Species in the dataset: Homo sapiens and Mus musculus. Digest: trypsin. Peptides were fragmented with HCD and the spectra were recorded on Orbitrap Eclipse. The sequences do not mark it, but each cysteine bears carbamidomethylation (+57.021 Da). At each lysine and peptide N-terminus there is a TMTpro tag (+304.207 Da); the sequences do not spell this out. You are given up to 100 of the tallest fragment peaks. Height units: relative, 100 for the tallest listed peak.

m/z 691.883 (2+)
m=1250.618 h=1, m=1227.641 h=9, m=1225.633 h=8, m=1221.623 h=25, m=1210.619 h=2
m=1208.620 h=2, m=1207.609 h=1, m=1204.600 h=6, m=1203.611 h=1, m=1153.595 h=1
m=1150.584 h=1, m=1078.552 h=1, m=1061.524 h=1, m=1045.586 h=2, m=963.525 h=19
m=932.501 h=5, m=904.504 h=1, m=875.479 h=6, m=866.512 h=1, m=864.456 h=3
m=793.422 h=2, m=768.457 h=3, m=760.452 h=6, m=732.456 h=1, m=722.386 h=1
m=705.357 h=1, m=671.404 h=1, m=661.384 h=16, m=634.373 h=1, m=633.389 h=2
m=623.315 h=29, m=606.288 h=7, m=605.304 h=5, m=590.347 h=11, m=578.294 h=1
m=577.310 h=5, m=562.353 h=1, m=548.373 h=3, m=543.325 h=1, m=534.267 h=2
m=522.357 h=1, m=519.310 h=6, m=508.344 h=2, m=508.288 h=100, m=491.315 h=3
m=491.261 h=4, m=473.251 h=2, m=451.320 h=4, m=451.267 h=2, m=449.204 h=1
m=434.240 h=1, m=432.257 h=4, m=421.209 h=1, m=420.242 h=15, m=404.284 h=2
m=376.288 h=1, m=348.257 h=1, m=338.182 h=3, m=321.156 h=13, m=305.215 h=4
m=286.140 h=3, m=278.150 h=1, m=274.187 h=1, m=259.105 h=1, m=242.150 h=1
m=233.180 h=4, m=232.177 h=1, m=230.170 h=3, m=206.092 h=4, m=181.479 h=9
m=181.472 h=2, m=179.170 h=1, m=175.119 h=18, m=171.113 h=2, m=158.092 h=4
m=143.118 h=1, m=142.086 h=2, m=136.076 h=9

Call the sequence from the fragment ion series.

With a charge of 2+, the precursor at m/z 691.883 amounts to 1381.751 Da as a neutral molecule.

y-ion series, C-terminus onward, starting at 19.018 (water plus a proton):
y1 175.119: +156.101 = R
y2 338.182: +163.063 = Y
y3 451.267: +113.085 = L/I
y4 508.288: +57.021 = G
y5 623.315: +115.027 = perhaps D
y6 722.386: +99.071 = V
y7 793.422: +71.036 = A
y8 864.456: +71.034 = A
y9 963.525: +99.069 = V
The last y ion falls 419.23 short of MH+, which corresponds to D with the terminal +304.21

Here is the b series, read from the N-terminus and starting from a proton (1.007):
b1 420.242: +419.235 = D with the terminal +304.21
b2 519.310: +99.068 = V
b3 590.347: +71.037 = A
b4 661.384: +71.037 = A
b5 760.452: +99.068 = V
b6 875.479: +115.027 = perhaps D
b7 932.501: +57.022 = G
b8 1045.586: +113.085 = L/I
Delta mass, final b ion to full peptide (MH+ minus water): 319.16 = a gap, perhaps R + Y

Together the steps give DVAAV(115.027 Da)GLYR, with each open stretch written as its mass. Any L could be I.

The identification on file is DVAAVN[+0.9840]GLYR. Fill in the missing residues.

115.027: N[+0.9840], 115.027 by calculation
Peptide mass: 1381.753 Da (calculated).

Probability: 0.99
Annotation: 136.076 Imm-Y | 143.118 int VA-CO | 158.092 y(1)-NH3 | 171.113 int VA | 175.119 y(1) | 242.150 int VAA | 286.140 int AVN[+0.9840] | 305.215 intact tag | 321.156 y(2)-NH3 | 338.182 y(2) | 420.242 b(1) | 434.240 y(3)-NH3 | 449.204 int N[+0.9840]GLY | 451.267 y(3) | 491.261 y(4)-NH3 | 491.315 a(2) | 508.288 y(4) | 519.310 b(2) | 562.353 a(3) | 590.347 b(3) | 606.288 y(5)-NH3 | 623.315 y(5) | 633.389 a(4) | 661.384 b(4) | 705.357 y(6)-NH3 | 722.386 y(6) | 732.456 a(5) | 760.452 b(5) | 793.422 y(7) | 864.456 y(8) | 875.479 b(6) | 904.504 a(7) | 932.501 b(7) | 963.525 y(9) | 1045.586 b(8)